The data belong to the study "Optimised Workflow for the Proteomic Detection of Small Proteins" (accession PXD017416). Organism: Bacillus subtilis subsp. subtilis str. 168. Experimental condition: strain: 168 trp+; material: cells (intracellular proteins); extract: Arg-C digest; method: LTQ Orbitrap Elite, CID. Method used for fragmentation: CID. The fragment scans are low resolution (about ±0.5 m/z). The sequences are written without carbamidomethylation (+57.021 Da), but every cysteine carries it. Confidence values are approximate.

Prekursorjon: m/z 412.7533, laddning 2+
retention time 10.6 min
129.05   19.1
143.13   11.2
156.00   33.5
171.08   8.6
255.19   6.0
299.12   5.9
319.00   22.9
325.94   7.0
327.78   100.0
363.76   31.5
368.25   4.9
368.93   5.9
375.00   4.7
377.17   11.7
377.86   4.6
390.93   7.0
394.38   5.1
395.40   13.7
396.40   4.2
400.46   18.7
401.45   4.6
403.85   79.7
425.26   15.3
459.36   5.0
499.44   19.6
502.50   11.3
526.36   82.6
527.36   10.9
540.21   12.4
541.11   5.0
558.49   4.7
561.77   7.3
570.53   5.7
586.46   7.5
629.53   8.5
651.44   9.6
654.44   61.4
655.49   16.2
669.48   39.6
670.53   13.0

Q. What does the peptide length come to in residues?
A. A total of 8 residues.

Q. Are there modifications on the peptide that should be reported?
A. None.

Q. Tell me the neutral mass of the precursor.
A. With 1.00728 as the proton mass, (m/z − 1.00728) × 2 = 823.492 Da.

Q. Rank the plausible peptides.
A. AVKTGLVH
P(correct): 99%
Runners-up: none in contention

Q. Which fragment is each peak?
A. 156.00 is y1, 255.19 is y2, 368.25 is y3, 425.26 is y4, 526.36 is y5, 654.44 is y6, 327.78 is y6++, 171.08 is b2, 299.12 is b3, 570.53 is b6, 669.48 is b7, 651.44 is b7-H2O, 143.13 is a2, 403.85 is prec-H2O++, 527.36 is y5 isotope, 655.49 is y6 isotope, 670.53 is b7 isotope

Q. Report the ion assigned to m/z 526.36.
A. m/z 526.36, ion y5, the last 5 residues (TGLVH), charge 1+.